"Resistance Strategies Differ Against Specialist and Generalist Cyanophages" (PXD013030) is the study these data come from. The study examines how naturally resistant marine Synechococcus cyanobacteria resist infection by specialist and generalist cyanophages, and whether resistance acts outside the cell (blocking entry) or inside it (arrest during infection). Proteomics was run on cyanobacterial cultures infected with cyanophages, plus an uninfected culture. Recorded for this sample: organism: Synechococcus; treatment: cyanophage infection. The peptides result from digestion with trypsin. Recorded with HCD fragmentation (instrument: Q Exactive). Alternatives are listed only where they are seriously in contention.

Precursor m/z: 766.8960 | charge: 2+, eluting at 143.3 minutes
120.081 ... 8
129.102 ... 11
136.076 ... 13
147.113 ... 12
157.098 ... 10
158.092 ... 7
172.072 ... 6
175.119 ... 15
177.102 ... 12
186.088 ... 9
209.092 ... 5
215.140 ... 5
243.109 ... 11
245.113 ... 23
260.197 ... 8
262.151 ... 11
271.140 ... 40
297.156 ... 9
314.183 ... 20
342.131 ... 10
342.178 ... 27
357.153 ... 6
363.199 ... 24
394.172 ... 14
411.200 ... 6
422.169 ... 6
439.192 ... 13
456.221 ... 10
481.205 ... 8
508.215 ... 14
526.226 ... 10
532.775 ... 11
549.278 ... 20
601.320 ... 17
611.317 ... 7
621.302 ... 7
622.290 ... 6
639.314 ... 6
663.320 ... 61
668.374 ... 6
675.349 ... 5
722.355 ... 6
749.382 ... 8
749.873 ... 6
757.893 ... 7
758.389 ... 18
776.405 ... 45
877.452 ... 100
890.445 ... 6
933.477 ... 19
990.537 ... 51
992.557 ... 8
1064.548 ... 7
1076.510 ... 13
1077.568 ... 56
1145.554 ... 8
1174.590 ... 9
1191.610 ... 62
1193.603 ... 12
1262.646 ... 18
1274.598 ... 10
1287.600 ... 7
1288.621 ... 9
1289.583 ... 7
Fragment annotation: {"877.452": "y7", "1191.610": "y10", "663.320": "y5", "1077.568": "y9", "990.537": "y8", "776.405": "y6", "271.140": "b3", "342.178": "b4", "363.199": "y3", "549.278": "y4", "314.183": "a4", "1262.646": "y11", "175.119": "y1", "439.192": "b5-17", "262.151": "y2", "243.109": "internal GNA", "129.102": "a2", "157.098": "b2", "526.226": "b6-17", "456.221": "b5", "186.088": "internal NA", "1174.590": "y10-17", "158.092": "y1-17", "757.893": "parent-18(2+)", "639.314": "b7-17", "357.153": "internal GNAN", "172.072": "internal GN", "215.140": "internal LT"}
Match: VGNANSLTINWTSR
Confidence in the match: 99%
PTMs: none
Calculated mass: 1531.7743 Da
Bonds covered: 12 of 13
Observed mass: 1531.777 Da
Residues the ladder does not order: V1-G2